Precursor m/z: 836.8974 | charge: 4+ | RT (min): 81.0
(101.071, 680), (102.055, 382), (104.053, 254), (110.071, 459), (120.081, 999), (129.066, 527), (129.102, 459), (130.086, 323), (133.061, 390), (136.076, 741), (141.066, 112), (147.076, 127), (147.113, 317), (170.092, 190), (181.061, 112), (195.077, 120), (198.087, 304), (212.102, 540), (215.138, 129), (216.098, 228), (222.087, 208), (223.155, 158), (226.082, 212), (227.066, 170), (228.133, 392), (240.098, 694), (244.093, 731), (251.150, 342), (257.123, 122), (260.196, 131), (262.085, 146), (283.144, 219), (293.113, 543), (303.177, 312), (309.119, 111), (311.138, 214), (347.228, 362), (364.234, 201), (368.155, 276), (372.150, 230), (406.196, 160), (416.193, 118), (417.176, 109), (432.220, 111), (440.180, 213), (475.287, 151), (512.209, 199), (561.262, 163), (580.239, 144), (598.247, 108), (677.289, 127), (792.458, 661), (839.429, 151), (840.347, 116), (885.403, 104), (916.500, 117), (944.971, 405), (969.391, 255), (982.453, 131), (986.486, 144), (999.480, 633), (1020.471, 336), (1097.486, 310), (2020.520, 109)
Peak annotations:
* 147.113 = y1
* 260.196 = y2
* 347.228 = y3
* 475.287 = y4
* 792.458 = y7
* 839.429 = y14++
* 944.971 = y16++
* 244.093 = b2
* 372.150 = b3
* 677.289 = b6
* 840.347 = b7
* 969.391 = b8
* 129.102 = y1-H2O
* 130.086 = y1-NH3
* 226.082 = b2-H2O
* 227.066 = b2-NH3
* 512.209 = b5-H2O
* 216.098 = a2
* 406.196 = int YEI
* 440.180 = int FYE
* 101.071 = imm Q
* 102.055 = imm E
* 104.053 = imm M
* 120.081 = imm F
* 136.076 = imm Y
Call: DQQSAFYEILNM[Oxidation]PNLN[Deamidated]EEQRN[Deamidated]GFIQSLK - 50% or DQQSAFYEILNM[Oxidation]PNLNEEQ[Deamidated]RN[Deamidated]GFIQSLK - 25% or DQQSAFYEILNM[Oxidation]PN[Deamidated]LNEEQRN[Deamidated]GFIQSLK - 5%
The fragments leave the site open.
Protein: Immunoglobulin G-binding protein A (spa, P38507)
Protein positions: 103-130
Protein's organism: Staphylococcus aureus

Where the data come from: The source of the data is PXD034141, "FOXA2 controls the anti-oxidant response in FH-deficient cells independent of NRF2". Sampled organism(s): Mus musculus. Recorded for this sample: strain: Fh1-/- clone 1 cell line; material: cells; genotype: Fh1 knockout; treatment: normal IgG pull-down; time: 48 hours culture; extract: RIME immunoprecipitation, on-bead tryptic digest. The digestion used trypsin. The fragmentation method was HCD, and the measurements were made on Q Exactive HF.